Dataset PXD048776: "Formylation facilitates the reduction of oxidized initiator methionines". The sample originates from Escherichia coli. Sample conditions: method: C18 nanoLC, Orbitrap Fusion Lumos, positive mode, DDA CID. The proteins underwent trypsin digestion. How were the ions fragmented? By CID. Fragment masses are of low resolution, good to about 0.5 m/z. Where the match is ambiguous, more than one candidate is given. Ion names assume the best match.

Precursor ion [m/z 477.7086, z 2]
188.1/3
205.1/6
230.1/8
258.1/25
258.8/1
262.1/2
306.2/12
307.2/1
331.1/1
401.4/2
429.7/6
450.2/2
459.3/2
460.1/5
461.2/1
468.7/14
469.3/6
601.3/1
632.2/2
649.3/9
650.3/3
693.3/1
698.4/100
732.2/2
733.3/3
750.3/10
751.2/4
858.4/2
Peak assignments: 205.1: y1; 306.2: y2; 262.1: b2; 649.3: b6; 750.3: b7; 188.1: y1-NH3; 632.2: b6-NH3; 733.3: b7-NH3; 468.7: parent-H2O²⁺; 650.3: b6 M+1; 751.2: b7 M+1
Best match: NFGSGWTW 70%
Measured neutral mass: 953.403 Da